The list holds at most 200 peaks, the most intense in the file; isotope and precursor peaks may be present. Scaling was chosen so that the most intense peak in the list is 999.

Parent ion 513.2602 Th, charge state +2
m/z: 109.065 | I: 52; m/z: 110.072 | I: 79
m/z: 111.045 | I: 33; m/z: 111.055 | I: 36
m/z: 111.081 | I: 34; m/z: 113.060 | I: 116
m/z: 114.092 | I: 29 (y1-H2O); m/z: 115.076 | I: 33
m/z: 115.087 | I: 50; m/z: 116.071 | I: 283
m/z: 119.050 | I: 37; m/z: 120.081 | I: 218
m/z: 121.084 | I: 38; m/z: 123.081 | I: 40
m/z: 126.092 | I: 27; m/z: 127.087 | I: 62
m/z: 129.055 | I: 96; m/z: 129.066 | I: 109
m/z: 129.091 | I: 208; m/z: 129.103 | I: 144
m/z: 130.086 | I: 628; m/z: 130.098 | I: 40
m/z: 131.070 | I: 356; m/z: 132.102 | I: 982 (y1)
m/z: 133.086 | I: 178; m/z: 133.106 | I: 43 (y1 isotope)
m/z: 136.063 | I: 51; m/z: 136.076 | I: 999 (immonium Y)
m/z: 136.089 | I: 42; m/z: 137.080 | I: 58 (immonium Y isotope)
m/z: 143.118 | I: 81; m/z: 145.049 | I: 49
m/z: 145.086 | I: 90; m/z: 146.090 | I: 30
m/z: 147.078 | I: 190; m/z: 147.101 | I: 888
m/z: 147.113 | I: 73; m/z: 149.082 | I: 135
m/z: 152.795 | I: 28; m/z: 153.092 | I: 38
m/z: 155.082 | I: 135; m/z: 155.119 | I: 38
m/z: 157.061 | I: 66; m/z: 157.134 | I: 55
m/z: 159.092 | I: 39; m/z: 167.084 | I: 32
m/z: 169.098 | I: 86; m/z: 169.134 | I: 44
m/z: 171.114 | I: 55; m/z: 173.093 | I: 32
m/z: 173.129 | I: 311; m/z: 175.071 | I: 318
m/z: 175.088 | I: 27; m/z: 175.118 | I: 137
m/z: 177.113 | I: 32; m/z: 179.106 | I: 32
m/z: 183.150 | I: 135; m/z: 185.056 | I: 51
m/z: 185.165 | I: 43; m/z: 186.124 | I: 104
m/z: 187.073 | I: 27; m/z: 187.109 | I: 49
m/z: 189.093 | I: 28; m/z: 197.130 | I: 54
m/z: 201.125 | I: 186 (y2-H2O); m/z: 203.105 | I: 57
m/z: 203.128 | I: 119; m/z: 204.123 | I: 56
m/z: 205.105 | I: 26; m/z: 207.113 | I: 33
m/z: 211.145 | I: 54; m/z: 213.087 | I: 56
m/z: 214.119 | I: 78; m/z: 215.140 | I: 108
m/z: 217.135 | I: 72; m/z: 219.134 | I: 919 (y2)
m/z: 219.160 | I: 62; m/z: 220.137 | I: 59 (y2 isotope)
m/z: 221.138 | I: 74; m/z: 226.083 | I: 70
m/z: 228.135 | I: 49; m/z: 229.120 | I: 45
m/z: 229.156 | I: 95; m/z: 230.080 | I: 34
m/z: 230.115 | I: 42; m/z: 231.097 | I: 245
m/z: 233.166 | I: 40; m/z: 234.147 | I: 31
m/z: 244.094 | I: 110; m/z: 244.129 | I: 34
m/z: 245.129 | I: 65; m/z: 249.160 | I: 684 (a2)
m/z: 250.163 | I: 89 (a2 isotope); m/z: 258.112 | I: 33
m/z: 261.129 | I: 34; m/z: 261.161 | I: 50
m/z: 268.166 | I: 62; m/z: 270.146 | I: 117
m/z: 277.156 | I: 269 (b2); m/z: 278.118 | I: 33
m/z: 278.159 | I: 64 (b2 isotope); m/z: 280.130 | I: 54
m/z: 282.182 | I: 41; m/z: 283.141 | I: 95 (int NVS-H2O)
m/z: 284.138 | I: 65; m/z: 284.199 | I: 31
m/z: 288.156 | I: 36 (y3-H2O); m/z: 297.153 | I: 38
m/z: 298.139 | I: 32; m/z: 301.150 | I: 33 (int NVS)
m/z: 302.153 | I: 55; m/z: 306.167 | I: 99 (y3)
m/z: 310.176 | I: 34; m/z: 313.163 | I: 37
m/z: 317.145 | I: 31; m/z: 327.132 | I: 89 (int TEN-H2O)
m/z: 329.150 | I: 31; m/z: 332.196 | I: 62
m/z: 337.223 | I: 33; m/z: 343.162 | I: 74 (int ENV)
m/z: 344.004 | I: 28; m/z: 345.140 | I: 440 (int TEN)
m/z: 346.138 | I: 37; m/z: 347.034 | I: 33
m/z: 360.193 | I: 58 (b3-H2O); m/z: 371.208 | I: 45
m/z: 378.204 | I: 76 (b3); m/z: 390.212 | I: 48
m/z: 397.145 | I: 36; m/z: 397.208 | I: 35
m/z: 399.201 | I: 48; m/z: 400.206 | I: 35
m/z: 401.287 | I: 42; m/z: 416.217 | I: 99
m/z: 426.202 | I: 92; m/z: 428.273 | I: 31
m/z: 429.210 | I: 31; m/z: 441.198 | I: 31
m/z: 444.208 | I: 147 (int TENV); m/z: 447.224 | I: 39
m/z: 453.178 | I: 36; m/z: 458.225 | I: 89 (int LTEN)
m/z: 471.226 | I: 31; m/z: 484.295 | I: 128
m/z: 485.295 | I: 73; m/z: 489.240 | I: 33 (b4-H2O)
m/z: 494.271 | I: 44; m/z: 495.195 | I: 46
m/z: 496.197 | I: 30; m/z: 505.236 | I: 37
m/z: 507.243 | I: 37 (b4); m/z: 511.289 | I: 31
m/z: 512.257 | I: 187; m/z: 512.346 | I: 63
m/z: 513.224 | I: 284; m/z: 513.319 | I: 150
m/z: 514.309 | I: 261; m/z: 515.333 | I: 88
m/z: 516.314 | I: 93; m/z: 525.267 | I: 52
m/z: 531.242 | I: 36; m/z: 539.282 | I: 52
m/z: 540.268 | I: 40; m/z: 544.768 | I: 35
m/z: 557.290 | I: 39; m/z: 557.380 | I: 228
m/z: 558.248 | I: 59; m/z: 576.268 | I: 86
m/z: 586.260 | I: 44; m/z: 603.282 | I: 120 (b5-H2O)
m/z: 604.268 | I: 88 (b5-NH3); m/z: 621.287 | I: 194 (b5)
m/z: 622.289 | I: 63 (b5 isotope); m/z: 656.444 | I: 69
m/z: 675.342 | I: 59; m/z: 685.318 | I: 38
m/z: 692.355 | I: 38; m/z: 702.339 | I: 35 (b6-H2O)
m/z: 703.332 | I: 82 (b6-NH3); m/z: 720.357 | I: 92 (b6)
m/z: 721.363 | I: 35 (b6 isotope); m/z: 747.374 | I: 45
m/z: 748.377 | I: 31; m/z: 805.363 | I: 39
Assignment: YLTENVSSL, 0.99
Modified residues: none
Formula: C45H72N10O17
Precursor mass error: -1.8 ppm
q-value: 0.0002

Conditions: Protease: trypsin. Instrument: Orbitrap Exploris 240, HCD.